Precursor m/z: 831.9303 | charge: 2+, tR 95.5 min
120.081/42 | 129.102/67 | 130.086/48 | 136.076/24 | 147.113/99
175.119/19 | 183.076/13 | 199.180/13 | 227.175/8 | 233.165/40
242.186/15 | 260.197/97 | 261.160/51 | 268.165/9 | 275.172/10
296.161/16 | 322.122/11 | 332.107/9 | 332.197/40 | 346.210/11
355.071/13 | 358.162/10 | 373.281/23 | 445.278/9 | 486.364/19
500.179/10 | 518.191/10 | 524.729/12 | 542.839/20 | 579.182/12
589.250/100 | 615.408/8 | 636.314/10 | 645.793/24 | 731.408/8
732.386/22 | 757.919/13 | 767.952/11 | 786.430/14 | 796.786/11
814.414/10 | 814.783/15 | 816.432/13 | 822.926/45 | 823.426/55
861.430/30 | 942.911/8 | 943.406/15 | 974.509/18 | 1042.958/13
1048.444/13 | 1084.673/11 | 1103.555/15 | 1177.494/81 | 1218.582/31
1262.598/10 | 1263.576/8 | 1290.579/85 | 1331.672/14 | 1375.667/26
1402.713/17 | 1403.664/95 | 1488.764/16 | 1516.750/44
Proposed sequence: LFALDELESAEVAGAK 0.99
PTMs: none
Chemical formula: C74H119N17O26
Theoretical neutral mass: 1661.8512 Da
Matched intensity: 44%
Cleavages seen: 11 of 15
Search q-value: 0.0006
From protein: Serine/threonine-protein kinase MRCK gamma (Cdc42bpg, Q80UW5)
Location: 1156-1171
Measured neutral mass: 1661.846 Da
Stretches of unproven order: L1-F2, S9-E11, G14-A15
Fragment matches: 147.113 (y1), 275.172 (y3), 346.210 (y4), 732.386 (y8), 861.430 (y9), 974.509 (y10), 1103.555 (y11), 1331.672 (y13), 1402.713 (y14), 261.160 (b2), 332.197 (b3), 445.278 (b4), 1218.582 (b11), 1516.750 (b15), 129.102 (y1-18), 130.086 (y1-17), 233.165 (a2), 1488.764 (a15), 822.926 (precursor-18^2), 823.426 (precursor-17^2), 358.162 (int LDE), 120.081 (Imm-F)

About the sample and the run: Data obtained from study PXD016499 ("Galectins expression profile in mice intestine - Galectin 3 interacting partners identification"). The material is from Mus musculus. Sample details: strain: C57BL/6; material: jejunum enterocytes. Digest: trypsin. MS2 fragmentation method: HCD.